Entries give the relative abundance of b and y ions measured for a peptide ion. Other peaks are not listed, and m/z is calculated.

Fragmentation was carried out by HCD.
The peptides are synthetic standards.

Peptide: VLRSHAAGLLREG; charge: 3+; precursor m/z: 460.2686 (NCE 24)
213.160 / 1 <b2>; 294.179 / 1 <y5++>; 297.180 / 61 <b5++>; 322.690 / 2 <y6++>
332.698 / 100 <b6++>; 358.208 / 4 <y7++>; 361.183 / 5 <y3>; 368.217 / 78 <b7++>
393.727 / 5 <y8++>; 396.727 / 23 <b8++>; 453.269 / 13 <b9++>; 462.257 / 1 <y9++>
474.267 / 27 <y4>; 509.811 / 2 <b10++>; 583.823 / 9 <y11++>; 587.351 / 10 <y5>
593.352 / 33 <b5>; 640.365 / 14 <y12++>; 644.373 / 78 <y6>; 664.389 / 4 <b6>
715.410 / 59 <y7>; 786.447 / 14 <y8>; 792.448 / 2 <b8>

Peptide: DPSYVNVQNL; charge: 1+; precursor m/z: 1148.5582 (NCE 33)
132.102 / 8 <y1>; 213.087 / 16 <b2>; 246.145 / 12 <y2>; 300.119 / 70 <b3>
374.203 / 22 <y3>; 463.182 / 68 <b4>; 562.251 / 100 <b5>; 676.294 / 77 <b6>
775.362 / 69 <b7>; 903.421 / 7 <b8>

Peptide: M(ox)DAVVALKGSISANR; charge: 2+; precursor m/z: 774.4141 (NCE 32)
175.119 / 8 <y1>; 263.070 / 41 <b2>; 289.162 / 3 <y2>; 334.107 / 78 <b3>
360.199 / 2 <y3>; 416.735 / 4 <y8++>; 433.175 / 47 <b4>; 447.231 / 7 <y4>
473.277 / 2 <y9++>; 508.796 / 7 <y10++>; 532.244 / 12 <b5>; 558.330 / 15 <y11++>
560.315 / 5 <y5>; 603.281 / 11 <b6>; 607.864 / 7 <y12++>; 643.383 / 19 <y13++>
647.347 / 11 <y6>; 687.358 / 3 <b14++>; 700.896 / 5 <y14++>; 704.369 / 93 <y7>
716.365 / 2 <b7>; 832.464 / 70 <y8>; 945.548 / 52 <y9>; 1016.585 / 100 <y10>
1115.653 / 80 <y11>; 1214.722 / 19 <y12>; 1285.759 / 4 <y13>; 1400.786 / 2 <y14>

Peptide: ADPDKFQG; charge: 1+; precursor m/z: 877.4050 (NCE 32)
187.071 / 4 <b2>; 204.098 / 6 <y2>; 284.124 / 3 <b3>; 351.166 / 5 <y3>
399.151 / 6 <b4>; 479.261 / 25 <y4>; 527.246 / 14 <b5>; 594.288 / 6 <y5>
674.314 / 60 <b6>; 691.341 / 100 <y6>; 802.373 / 14 <b7>

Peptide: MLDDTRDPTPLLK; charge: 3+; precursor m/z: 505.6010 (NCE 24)
147.113 / 3 <y1>; 245.132 / 12 <b2>; 260.197 / 2 <y2>; 360.159 / 2 <b3>
470.334 / 3 <y4>; 475.186 / 2 <b4>; 520.809 / 26 <y9++>; 578.322 / 7 <y10++>
635.836 / 100 <y11++>; 668.434 / 6 <y6>; 692.378 / 74 <y12++>

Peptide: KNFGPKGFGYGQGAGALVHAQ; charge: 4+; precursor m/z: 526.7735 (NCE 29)
147.076 / 11 <y1>; 218.114 / 5 <y2>; 243.145 / 5 <b2>; 284.166 / 14 <y5++>
319.685 / 4 <y6++>; 348.195 / 6 <y7++>; 355.172 / 43 <y3>; 383.714 / 4 <y8++>
385.198 / 13 <b11+++>; 390.214 / 9 <b3>; 412.225 / 2 <y9++>; 427.884 / 7 <b12+++>
438.740 / 2 <b8++>; 446.891 / 31 <b13+++>; 447.235 / 26 <b4>; 454.241 / 50 <y4>
467.251 / 22 <b9++>; 470.570 / 3 <b14+++>; 489.577 / 1 <b15+++>; 520.935 / 2 <y16+++>
544.288 / 4 <b5>; 548.782 / 40 <b10++>; 567.325 / 51 <y5>; 577.293 / 32 <b11++>
586.296 / 33 <y12++>; 614.807 / 3 <y13++>; 638.362 / 20 <y6>; 641.322 / 20 <b12++>
669.833 / 72 <b13++>; 672.383 / 3 <b6>; 688.341 / 2 <y14++>; 695.383 / 100 <y7>
705.352 / 9 <b14++>; 729.404 / 2 <b7>; 733.862 / 24 <b15++>; 766.421 / 12 <y8>
769.381 / 13 <b16++>; 823.442 / 23 <y9>; 933.494 / 2 <b9>

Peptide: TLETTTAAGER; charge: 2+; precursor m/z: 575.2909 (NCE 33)
175.119 / 13 <y1>; 215.139 / 100 <b2>; 304.162 / 2 <y2>; 344.182 / 18 <b3>
361.183 / 15 <y3>; 432.220 / 21 <y4>; 445.229 / 3 <b4>; 503.257 / 22 <y5>
604.305 / 27 <y6>; 705.353 / 28 <y7>; 806.400 / 49 <y8>; 935.443 / 74 <y9>
1048.527 / 2 <y10>

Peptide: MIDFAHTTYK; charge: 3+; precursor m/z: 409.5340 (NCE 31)
147.113 / 83 <y1>; 245.132 / 18 <b2>; 310.176 / 44 <y2>; 325.169 / 42 <y5++>
360.687 / 42 <y6++>; 411.224 / 29 <y3>; 434.222 / 61 <y7++>; 491.735 / 92 <y8++>
512.271 / 90 <y4>; 548.277 / 20 <y9++>; 649.330 / 88 <y5>; 720.367 / 100 <y6>
867.436 / 40 <y7>; 982.463 / 50 <y8>

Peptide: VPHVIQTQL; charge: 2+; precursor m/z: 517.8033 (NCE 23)
132.102 / 34 <y1>; 197.128 / 4 <b2>; 260.160 / 25 <y2>; 334.187 / 8 <b3>
337.703 / 12 <b6++>; 361.208 / 23 <y3>; 388.227 / 30 <b7++>; 433.256 / 14 <b4>
452.256 / 100 <b8++>; 468.269 / 2 <y8++>; 489.267 / 11 <y4>; 546.340 / 36 <b5>
602.351 / 3 <y5>; 674.398 / 87 <b6>; 775.446 / 49 <b7>; 838.478 / 1 <y7>
903.505 / 53 <b8>; 935.531 / 2 <y8>

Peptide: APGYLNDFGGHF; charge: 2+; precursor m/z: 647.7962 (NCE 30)
169.097 / 22 <b2>; 226.119 / 17 <b3>; 303.145 / 20 <y2>; 360.167 / 8 <y3>
389.182 / 15 <b4>; 417.188 / 19 <y4>; 502.266 / 6 <b5>; 564.257 / 26 <y5>
565.257 / 15 <b11++>; 612.278 / 100 <y11++>; 616.309 / 3 <b6>; 679.283 / 11 <y6>
731.336 / 3 <b7>; 793.326 / 42 <y7>; 906.410 / 35 <y8>; 992.447 / 5 <b10>
1069.474 / 11 <y9>; 1126.495 / 36 <y10>; 1223.548 / 2 <y11>